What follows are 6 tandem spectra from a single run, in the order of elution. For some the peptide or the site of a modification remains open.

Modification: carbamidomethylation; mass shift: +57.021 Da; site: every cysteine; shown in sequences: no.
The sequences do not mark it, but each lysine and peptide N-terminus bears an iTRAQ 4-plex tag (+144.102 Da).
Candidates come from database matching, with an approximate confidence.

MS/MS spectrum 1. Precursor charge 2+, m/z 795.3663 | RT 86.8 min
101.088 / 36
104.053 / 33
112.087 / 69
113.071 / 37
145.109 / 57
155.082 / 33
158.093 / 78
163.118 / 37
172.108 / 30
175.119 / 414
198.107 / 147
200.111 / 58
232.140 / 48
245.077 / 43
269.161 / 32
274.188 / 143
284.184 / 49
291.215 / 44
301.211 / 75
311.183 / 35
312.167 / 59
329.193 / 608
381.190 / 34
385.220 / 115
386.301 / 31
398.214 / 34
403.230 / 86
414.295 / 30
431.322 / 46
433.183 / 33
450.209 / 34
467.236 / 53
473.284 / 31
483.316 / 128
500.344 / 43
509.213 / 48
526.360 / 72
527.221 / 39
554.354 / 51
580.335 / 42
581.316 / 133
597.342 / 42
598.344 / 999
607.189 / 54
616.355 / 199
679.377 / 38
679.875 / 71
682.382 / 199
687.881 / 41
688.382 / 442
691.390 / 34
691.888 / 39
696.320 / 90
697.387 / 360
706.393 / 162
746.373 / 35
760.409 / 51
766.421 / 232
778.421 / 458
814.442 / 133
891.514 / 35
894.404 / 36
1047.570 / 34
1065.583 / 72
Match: RIS(+79.97)DPLTSS(+79.97)PGR, very likely, 95%
Modifications: phosphorylation on S3 and phosphorylation on S9; Molecular formula: C57[13C]3H106N19[15N]O26P2; Monoisotopic mass: 1588.7133 Da; Precursor error: +3.0 ppm; Measured neutral mass: 1588.718 Da; Order not fixed by the main ion series: S3-D4, P5-S9
Annotated peaks:
101.088 / 36 (?)
104.053 / 33 (?)
112.087 / 69 (imm R-17)
113.071 / 37 (?)
145.109 / 57 (tag ion)
155.082 / 33 (?)
158.093 / 78 (y1-17)
163.118 / 37 (?)
172.108 / 30 (?)
175.119 / 414 (y1)
198.107 / 147 (?)
200.111 / 58 (?)
232.140 / 48 (y2)
245.077 / 43 (?)
269.161 / 32 (?)
274.188 / 143 (?)
284.184 / 49 (?)
291.215 / 44 (?)
301.211 / 75 (b1)
311.183 / 35 (y3-18)
312.167 / 59 (y3-17)
329.193 / 608 (y3)
381.190 / 34 (?)
385.220 / 115 (?)
386.301 / 31 (a2)
398.214 / 34 (y4-98)
403.230 / 86 (?)
414.295 / 30 (b2)
431.322 / 46 (?)
433.183 / 33 (?)
450.209 / 34 (?)
467.236 / 53 (?)
473.284 / 31 (?)
483.316 / 128 (b3-98)
500.344 / 43 (?)
509.213 / 48 (?)
526.360 / 72 (?)
527.221 / 39 (?)
554.354 / 51 (?)
580.335 / 42 (?)
581.316 / 133 (?)
597.342 / 42 (?)
598.344 / 999 (b4-98)
607.189 / 54 (?)
616.355 / 199 (?)
679.377 / 38 (?)
679.875 / 71 (?)
682.382 / 199 (?)
687.881 / 41 (?)
688.382 / 442 (?)
691.390 / 34 (?)
691.888 / 39 (?)
696.320 / 90 (b4)
697.387 / 360 (?)
706.393 / 162 (?)
746.373 / 35 (precursor-98^2+)
760.409 / 51 (?)
766.421 / 232 (?)
778.421 / 458 (?)
814.442 / 133 (?)
891.514 / 35 (?)
894.404 / 36 (y8)
1047.570 / 34 (?)
1065.583 / 72 (?)

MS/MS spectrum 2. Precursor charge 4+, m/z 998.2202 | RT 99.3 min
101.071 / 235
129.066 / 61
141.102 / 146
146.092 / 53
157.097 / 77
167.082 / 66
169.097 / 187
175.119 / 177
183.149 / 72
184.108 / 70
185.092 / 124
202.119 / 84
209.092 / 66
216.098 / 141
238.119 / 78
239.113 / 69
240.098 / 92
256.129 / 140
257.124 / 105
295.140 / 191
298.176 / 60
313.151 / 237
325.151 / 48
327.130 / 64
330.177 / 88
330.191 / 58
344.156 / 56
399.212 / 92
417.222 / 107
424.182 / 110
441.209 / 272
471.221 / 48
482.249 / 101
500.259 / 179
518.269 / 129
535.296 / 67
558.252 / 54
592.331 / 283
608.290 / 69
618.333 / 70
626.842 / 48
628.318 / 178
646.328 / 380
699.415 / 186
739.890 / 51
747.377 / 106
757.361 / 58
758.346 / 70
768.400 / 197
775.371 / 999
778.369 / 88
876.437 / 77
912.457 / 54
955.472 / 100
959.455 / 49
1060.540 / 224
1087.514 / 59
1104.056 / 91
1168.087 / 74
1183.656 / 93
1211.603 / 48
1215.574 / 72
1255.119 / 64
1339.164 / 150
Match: ANSTQEPSQQPASSGASPLSASEGPES(+79.97)PGSSRPSVAGLR, near certain, 99%
Modifications: phosphorylation on S27; Molecular formula: C157[13C]3H262N50[15N]O66P; Monoisotopic mass: 3988.8522 Da; Precursor error: -0.1 ppm; Measured neutral mass: 3988.852 Da; Order not fixed by the main ion series: A1-N2, P7-S8, P11-S27, P28-R32, P33-L38
Annotated peaks:
101.071 / 235 (imm Q)
129.066 / 61 (GA internal)
141.102 / 146 (PA-28 internal)
146.092 / 53 (?)
157.097 / 77 (PS-28 internal)
167.082 / 66 (PS-18 internal)
169.097 / 187 (PA internal)
175.119 / 177 (y1)
183.149 / 72 (?)
184.108 / 70 (?)
185.092 / 124 (PS internal)
202.119 / 84 (?)
209.092 / 66 (?)
216.098 / 141 (SQ internal)
238.119 / 78 (PAS-18 internal)
239.113 / 69 (?)
240.098 / 92 (?)
256.129 / 140 (PAS internal)
257.124 / 105 (QQ internal)
295.140 / 191 (PSQ-18 internal)
298.176 / 60 (SPL internal)
313.151 / 237 (PSQ internal)
325.151 / 48 (?)
327.130 / 64 (?)
330.177 / 88 (?)
330.191 / 58 (b2)
344.156 / 56 (SQQ internal)
399.212 / 92 (b3-18)
417.222 / 107 (b3)
424.182 / 110 (?)
441.209 / 272 (PSQQ internal)
471.221 / 48 (PASSGA internal)
482.249 / 101 (?)
500.259 / 179 (b4-18)
518.269 / 129 (b4)
535.296 / 67 (y11-17^2+)
558.252 / 54 (?)
592.331 / 283 (y12^2+)
608.290 / 69 (?)
618.333 / 70 (a5)
626.842 / 48 (y13-98^2+)
628.318 / 178 (b5-18)
646.328 / 380 (b5)
699.415 / 186 (y7)
739.890 / 51 (y15-98^2+)
747.377 / 106 (a6)
757.361 / 58 (b6-18)
758.346 / 70 (b6-17)
768.400 / 197 (y16-98^2+)
775.371 / 999 (b6)
778.369 / 88 (?)
876.437 / 77 (y18-98^2+)
912.457 / 54 (?)
955.472 / 100 (y20-98^2+)
959.455 / 49 (b8)
1060.540 / 224 (y22-98^2+)
1087.514 / 59 (b9)
1104.056 / 91 (y23-98^2+)
1168.087 / 74 (y25-98^2+)
1183.656 / 93 (y12)
1211.603 / 48 (y26-98^2+)
1215.574 / 72 (b10)
1255.119 / 64 (y27-98^2+)
1339.164 / 150 (y29-98^2+)

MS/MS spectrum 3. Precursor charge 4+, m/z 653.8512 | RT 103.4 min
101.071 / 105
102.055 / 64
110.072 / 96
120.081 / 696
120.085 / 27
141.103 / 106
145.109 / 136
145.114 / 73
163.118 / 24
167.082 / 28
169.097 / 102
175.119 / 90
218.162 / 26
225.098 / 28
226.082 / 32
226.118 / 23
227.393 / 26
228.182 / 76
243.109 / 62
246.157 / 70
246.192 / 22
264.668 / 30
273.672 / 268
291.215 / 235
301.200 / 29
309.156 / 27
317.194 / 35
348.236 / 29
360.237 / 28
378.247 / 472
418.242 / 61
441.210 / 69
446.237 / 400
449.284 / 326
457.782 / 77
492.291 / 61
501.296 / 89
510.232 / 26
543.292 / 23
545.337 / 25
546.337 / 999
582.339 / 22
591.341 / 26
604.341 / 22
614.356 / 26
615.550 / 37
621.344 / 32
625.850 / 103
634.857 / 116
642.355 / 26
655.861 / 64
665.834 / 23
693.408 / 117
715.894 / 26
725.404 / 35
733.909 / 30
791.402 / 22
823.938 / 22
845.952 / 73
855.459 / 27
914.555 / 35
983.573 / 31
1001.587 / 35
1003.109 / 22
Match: TAEPVKSPT(+79.97)SPTQNLFPASK, toss-up, 40% or TAEPVKSPTS(+79.97)PTQNLFPASK, long shot, 35% or TAEPVKS(+79.97)PTSPTQNLFPASK, long shot, 25%
The site of the modification is ambiguous.
Measured neutral mass: 2611.376 Da
Annotated peaks, taking the likeliest candidate:
101.071 / 105 (imm Q)
102.055 / 64 (imm E)
110.072 / 96 (?)
120.081 / 696 (imm F)
120.085 / 27 (?)
141.103 / 106 (PA-28 internal)
145.109 / 136 (tag ion)
145.114 / 73 (?)
163.118 / 24 (?)
167.082 / 28 (?)
169.097 / 102 (PA internal)
175.119 / 90 (?)
218.162 / 26 (a1)
225.098 / 28 (?)
226.082 / 32 (?)
226.118 / 23 (?)
227.393 / 26 (?)
228.182 / 76 (?)
243.109 / 62 (QN internal)
246.157 / 70 (b1)
246.192 / 22 (?)
264.668 / 30 (y4-18^2+)
273.672 / 268 (y4^2+)
291.215 / 235 (y1)
301.200 / 29 (?)
309.156 / 27 (?)
317.194 / 35 (b2)
348.236 / 29 (?)
360.237 / 28 (y2-18)
378.247 / 472 (y2)
418.242 / 61 (a3)
441.210 / 69 (PTQN internal)
446.237 / 400 (b3)
449.284 / 326 (y3)
457.782 / 77 (b6^2+)
492.291 / 61 (b7-18^2+)
501.296 / 89 (b7^2+)
510.232 / 26 (?)
543.292 / 23 (b4)
545.337 / 25 (?)
546.337 / 999 (y4)
582.339 / 22 (?)
591.341 / 26 (b9-98^2+)
604.341 / 22 (?)
614.356 / 26 (?)
615.550 / 37 (?)
621.344 / 32 (?)
625.850 / 103 (?)
634.857 / 116 (b10-98^2+)
642.355 / 26 (b5)
655.861 / 64 (?)
665.834 / 23 (?)
693.408 / 117 (y5)
715.894 / 26 (?)
725.404 / 35 (?)
733.909 / 30 (b12-98^2+)
791.402 / 22 (?)
823.938 / 22 (?)
845.952 / 73 (?)
855.459 / 27 (?)
914.555 / 35 (b6)
983.573 / 31 (b7-18)
1001.587 / 35 (b7)
1003.109 / 22 (?)

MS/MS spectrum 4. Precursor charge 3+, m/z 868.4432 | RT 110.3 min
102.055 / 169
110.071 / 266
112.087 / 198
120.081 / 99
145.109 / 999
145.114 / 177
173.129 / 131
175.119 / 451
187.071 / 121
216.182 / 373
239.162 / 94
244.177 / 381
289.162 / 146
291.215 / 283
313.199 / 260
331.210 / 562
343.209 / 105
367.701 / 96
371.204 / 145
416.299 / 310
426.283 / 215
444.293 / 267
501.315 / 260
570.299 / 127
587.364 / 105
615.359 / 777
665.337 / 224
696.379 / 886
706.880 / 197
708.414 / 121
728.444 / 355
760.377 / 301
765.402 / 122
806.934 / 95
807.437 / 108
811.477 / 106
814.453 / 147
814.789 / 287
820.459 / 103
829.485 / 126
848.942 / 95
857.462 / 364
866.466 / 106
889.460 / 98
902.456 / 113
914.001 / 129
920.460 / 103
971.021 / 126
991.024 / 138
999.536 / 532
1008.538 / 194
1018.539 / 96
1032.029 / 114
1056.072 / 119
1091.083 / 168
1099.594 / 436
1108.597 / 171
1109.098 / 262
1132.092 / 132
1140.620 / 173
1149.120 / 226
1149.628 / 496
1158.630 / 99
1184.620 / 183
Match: VSIGNITLSPAVSRHS(+79.97)PVQM(+15.99)NR, toss-up, 55% or VSIGNITLS(+79.97)PAVSRHSPVQM(+15.99)NR, long shot, 30% or VSIGNITLSPAVS(+79.97)RHSPVQM(+15.99)NR, long shot, 10%
The site of the modification is ambiguous.
Measured neutral mass: 2602.308 Da
Annotated peaks, taking the likeliest candidate:
102.055 / 169 (?)
110.071 / 266 (imm H)
112.087 / 198 (imm R-17)
120.081 / 99 (?)
145.109 / 999 (tag ion)
145.114 / 177 (?)
173.129 / 131 (?)
175.119 / 451 (y1)
187.071 / 121 (?)
216.182 / 373 (a1)
239.162 / 94 (?)
244.177 / 381 (b1)
289.162 / 146 (y2)
291.215 / 283 (?)
313.199 / 260 (b2-18)
331.210 / 562 (b2)
343.209 / 105 (VSR internal)
367.701 / 96 (?)
371.204 / 145 (?)
416.299 / 310 (a3)
426.283 / 215 (b3-18)
444.293 / 267 (b3)
501.315 / 260 (b4)
570.299 / 127 (?)
587.364 / 105 (a5)
615.359 / 777 (b5)
665.337 / 224 (?)
696.379 / 886 (y6-64)
706.880 / 197 (?)
708.414 / 121 (?)
728.444 / 355 (b6)
760.377 / 301 (y6)
765.402 / 122 (?)
806.934 / 95 (?)
807.437 / 108 (?)
811.477 / 106 (b7-18)
814.453 / 147 (?)
814.789 / 287 (?)
820.459 / 103 (?)
829.485 / 126 (b7)
848.942 / 95 (?)
857.462 / 364 (?)
866.466 / 106 (?)
889.460 / 98 (y16-98^2+)
902.456 / 113 (?)
914.001 / 129 (?)
920.460 / 103 (?)
971.021 / 126 (?)
991.024 / 138 (?)
999.536 / 532 (?)
1008.538 / 194 (?)
1018.539 / 96 (?)
1032.029 / 114 (?)
1056.072 / 119 (?)
1091.083 / 168 (?)
1099.594 / 436 (?)
1108.597 / 171 (?)
1109.098 / 262 (b20-98^2+)
1132.092 / 132 (?)
1140.620 / 173 (?)
1149.120 / 226 (?)
1149.628 / 496 (?)
1158.630 / 99 (?)
1184.620 / 183 (?)

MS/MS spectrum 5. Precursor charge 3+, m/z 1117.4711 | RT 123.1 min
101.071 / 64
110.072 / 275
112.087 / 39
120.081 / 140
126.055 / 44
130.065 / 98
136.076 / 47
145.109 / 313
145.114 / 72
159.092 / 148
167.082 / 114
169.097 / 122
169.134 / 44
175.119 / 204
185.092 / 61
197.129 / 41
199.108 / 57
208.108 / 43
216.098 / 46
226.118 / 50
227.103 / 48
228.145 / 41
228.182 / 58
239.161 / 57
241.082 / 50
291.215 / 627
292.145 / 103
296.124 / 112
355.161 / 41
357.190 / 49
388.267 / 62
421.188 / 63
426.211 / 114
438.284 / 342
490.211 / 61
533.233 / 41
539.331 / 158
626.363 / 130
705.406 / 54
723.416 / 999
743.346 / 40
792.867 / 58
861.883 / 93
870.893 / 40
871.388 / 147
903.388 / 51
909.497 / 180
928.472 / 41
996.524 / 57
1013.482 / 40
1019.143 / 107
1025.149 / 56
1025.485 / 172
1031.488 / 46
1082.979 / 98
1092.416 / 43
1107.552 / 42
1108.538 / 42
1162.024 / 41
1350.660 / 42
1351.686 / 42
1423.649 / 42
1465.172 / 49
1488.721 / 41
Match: M(+15.99)ES(+79.97)TEENEDRLATSS(+79.97)PEQSWPSTFK, toss-up, 55% or M(+15.99)ES(+79.97)TEENEDRLATS(+79.97)SPEQSWPSTFK, long shot, 15% or M(+15.99)ES(+79.97)TEENEDRLAT(+79.97)SSPEQSWPSTFK, long shot, 10% or M(+15.99)ES(+79.97)T(+79.97)EENEDRLATSSPEQSWPSTFK, long shot, 10%
The site of the modification is ambiguous.
Measured neutral mass: 3349.391 Da
Annotated peaks, taking the likeliest candidate:
101.071 / 64 (imm Q)
110.072 / 275 (?)
112.087 / 39 (imm R-17)
120.081 / 140 (imm F)
126.055 / 44 (?)
130.065 / 98 (?)
136.076 / 47 (?)
145.109 / 313 (tag ion)
145.114 / 72 (?)
159.092 / 148 (imm W)
167.082 / 114 (PS-18 internal)
169.097 / 122 (?)
169.134 / 44 (?)
175.119 / 204 (?)
185.092 / 61 (PS internal)
197.129 / 41 (?)
199.108 / 57 (PE-28 internal)
208.108 / 43 (?)
216.098 / 46 (QS internal)
226.118 / 50 (?)
227.103 / 48 (PE internal)
228.145 / 41 (?)
228.182 / 58 (?)
239.161 / 57 (?)
241.082 / 50 (?)
291.215 / 627 (y1)
292.145 / 103 (b1)
296.124 / 112 (?)
355.161 / 41 (PEQ internal)
357.190 / 49 (b2-64)
388.267 / 62 (?)
421.188 / 63 (b2)
426.211 / 114 (?)
438.284 / 342 (y2)
490.211 / 61 (b3-98)
533.233 / 41 (?)
539.331 / 158 (y3)
626.363 / 130 (y4)
705.406 / 54 (y5-18)
723.416 / 999 (y5)
743.346 / 40 (?)
792.867 / 58 (?)
861.883 / 93 (?)
870.893 / 40 (?)
871.388 / 147 (?)
903.388 / 51 (?)
909.497 / 180 (y6)
928.472 / 41 (?)
996.524 / 57 (y7)
1013.482 / 40 (?)
1019.143 / 107 (?)
1025.149 / 56 (?)
1025.485 / 172 (?)
1031.488 / 46 (?)
1082.979 / 98 (?)
1092.416 / 43 (?)
1107.552 / 42 (y8-17)
1108.538 / 42 (?)
1162.024 / 41 (?)
1350.660 / 42 (?)
1351.686 / 42 (?)
1423.649 / 42 (?)
1465.172 / 49 (?)
1488.721 / 41 (?)

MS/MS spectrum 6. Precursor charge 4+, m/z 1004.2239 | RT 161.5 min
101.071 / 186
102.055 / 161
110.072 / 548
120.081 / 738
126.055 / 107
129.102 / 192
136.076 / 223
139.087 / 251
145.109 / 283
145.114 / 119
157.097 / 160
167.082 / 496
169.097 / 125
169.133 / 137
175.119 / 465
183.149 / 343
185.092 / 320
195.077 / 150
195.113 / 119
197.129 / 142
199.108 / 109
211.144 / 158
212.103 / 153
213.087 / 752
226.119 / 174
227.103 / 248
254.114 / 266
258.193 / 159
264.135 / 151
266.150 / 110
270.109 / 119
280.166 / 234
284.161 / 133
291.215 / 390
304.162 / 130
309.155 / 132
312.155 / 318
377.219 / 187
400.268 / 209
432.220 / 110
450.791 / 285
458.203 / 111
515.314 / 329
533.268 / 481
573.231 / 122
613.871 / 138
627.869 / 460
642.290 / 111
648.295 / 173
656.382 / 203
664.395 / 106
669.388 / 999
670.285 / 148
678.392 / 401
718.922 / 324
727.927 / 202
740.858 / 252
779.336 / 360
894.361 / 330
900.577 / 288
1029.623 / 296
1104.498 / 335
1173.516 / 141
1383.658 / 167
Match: LAALKDEPQTVPDVPSFGDS(+79.97)PPLS(+79.97)PIDMDTQER, likely, 70% or LAALKDEPQTVPDVPS(+79.97)FGDSPPLS(+79.97)PIDMDTQER, long shot, 20% or LAALKDEPQT(+79.97)VPDVPSFGDSPPLS(+79.97)PIDMDTQER, long shot, 10%
The site of the modification is ambiguous.
Measured neutral mass: 4012.866 Da
Annotated peaks, taking the likeliest candidate:
101.071 / 186 (imm Q)
102.055 / 161 (imm E)
110.072 / 548 (?)
120.081 / 738 (imm F)
126.055 / 107 (?)
129.102 / 192 (?)
136.076 / 223 (?)
139.087 / 251 (?)
145.109 / 283 (tag ion)
145.114 / 119 (?)
157.097 / 160 (PS-28 internal)
167.082 / 496 (PS-18 internal)
169.097 / 125 (?)
169.133 / 137 (VP-28 internal)
175.119 / 465 (y1)
183.149 / 343 (PL-28 internal)
185.092 / 320 (PS internal)
195.077 / 150 (?)
195.113 / 119 (PP internal)
197.129 / 142 (VP internal)
199.108 / 109 (EP-28 internal)
211.144 / 158 (PL internal)
212.103 / 153 (?)
213.087 / 752 (PD internal)
226.119 / 174 (PQ internal)
227.103 / 248 (EP internal)
254.114 / 266 (?)
258.193 / 159 (b1)
264.135 / 151 (?)
266.150 / 110 (VPS-18 internal)
270.109 / 119 (?)
280.166 / 234 (?)
284.161 / 133 (VPS internal)
291.215 / 390 (?)
304.162 / 130 (y2)
309.155 / 132 (?)
312.155 / 318 (VPD internal)
377.219 / 187 (?)
400.268 / 209 (b3)
432.220 / 110 (y3)
450.791 / 285 (b6^2+)
458.203 / 111 (?)
515.314 / 329 (b7^2+)
533.268 / 481 (y4)
573.231 / 122 (?)
613.871 / 138 (?)
627.869 / 460 (b9^2+)
642.290 / 111 (?)
648.295 / 173 (y5)
656.382 / 203 (?)
664.395 / 106 (?)
669.388 / 999 (b10-18^2+)
670.285 / 148 (?)
678.392 / 401 (b10^2+)
718.922 / 324 (b11-18^2+)
727.927 / 202 (b11^2+)
740.858 / 252 (y13-98^2+)
779.336 / 360 (y6)
894.361 / 330 (y7)
900.577 / 288 (b6)
1029.623 / 296 (b7)
1104.498 / 335 (y9)
1173.516 / 141 (y10-98)
1383.658 / 167 (y12-98)

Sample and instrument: Origin (species): Mus musculus. Sample details: material: primary astrocytes; extract: singly phosphorylated peptides; fraction: 2. Proteolytic enzyme: trypsin. Run on Q Exactive.